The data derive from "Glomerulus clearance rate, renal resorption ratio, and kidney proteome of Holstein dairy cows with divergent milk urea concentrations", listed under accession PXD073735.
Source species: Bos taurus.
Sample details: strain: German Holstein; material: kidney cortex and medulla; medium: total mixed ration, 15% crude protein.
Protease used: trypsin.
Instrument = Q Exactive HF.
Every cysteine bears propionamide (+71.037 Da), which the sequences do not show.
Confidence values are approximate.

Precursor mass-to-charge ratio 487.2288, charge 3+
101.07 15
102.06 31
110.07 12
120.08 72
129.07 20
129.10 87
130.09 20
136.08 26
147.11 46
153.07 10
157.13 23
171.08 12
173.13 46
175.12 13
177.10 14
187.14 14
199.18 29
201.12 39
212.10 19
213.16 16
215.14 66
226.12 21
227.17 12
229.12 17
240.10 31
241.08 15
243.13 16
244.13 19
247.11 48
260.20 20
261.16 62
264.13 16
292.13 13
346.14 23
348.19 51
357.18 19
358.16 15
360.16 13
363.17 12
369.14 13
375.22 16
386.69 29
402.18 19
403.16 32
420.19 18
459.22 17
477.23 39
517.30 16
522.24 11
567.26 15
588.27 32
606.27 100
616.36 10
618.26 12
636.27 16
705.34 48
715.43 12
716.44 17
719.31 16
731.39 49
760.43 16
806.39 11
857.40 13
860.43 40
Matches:
1) QYAGFSTVEESNK | 0.99
Modifications: none
Elemental formula: C63H94N16O24
Calculated monoisotopic mass: 1458.6627 Da
Error: +1.3 ppm
Share of listed intensity explained: 58%
Bonds covered: 11 of 12
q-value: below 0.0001
Protein match: Methylmalonyl-CoA mutase, mitochondrial (MMUT, Q9GK13)
Species: Bos taurus
Measured neutral mass: 1458.665 Da
Labelled peaks: y1 at 147.11; y2 at 261.16; y3 at 348.19; y4 at 477.23; y5 at 606.27; y6 at 705.34; y7 at 806.39; b2 at 292.13; b3 at 363.17; b4 at 420.19; b5 at 567.26; y1-H2O at 129.10; y1-NH3 at 130.09; y2-NH3 at 244.13; y4-H2O at 459.22; y5-H2O at 588.27; b3-NH3 at 346.14; b4-H2O at 402.18; b4-NH3 at 403.16; b6-H2O at 636.27; a1 at 101.07; a2 at 264.13; int. AG at 129.07; int. TV-CO at 173.13; int. TV at 201.12; int. VE at 229.12; int. VEE at 358.16; immonium E at 102.06; immonium F at 120.08; immonium Y at 136.08